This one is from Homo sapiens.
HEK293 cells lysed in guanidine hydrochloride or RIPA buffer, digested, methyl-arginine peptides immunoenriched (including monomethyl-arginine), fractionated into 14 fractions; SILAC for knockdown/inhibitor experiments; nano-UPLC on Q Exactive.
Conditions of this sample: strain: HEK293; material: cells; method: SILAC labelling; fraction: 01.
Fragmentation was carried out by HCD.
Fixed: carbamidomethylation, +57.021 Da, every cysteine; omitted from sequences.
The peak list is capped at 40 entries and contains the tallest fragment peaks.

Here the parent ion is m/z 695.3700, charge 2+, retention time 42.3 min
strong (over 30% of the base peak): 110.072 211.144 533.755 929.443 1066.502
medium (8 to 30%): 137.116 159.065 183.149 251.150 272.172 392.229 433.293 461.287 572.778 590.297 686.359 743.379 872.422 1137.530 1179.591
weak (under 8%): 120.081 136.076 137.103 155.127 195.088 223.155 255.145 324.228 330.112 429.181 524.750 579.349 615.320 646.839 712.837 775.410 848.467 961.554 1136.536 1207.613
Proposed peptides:
1. PLLHGEGASQQPR	confident
Calculated mass: 1388.7161 Da
Precursor error: +6.7 ppm
Cleavages seen: 9 of 12
Source protein: 7SK snRNA methylphosphate capping enzyme (MEPCE, Q7L2J0)
Protein positions: 292-304
Organism: Homo sapiens
Observed mass: 1388.725 Da
Residues the ladder does not order: S9-Q11, P12-R13
Marked peaks:
- imm H, 110.072
- a2, 183.149
- int HG, 195.088
- b2, 211.144
- int LH-CO, 223.155
- int LH, 251.150
- y2-NH3, 255.145
- y2, 272.172
- b3, 324.228
- a4, 433.293
- b4, 461.287
- y10-H2O^2, 524.750
- y10^2, 533.755
- y11^2, 590.297
- y5, 615.320
- y12^2, 646.839
- y6, 686.359
- y7, 743.379
- b8, 775.410
- y8, 872.422
- y9, 929.443
- y10, 1066.502
- y11, 1179.591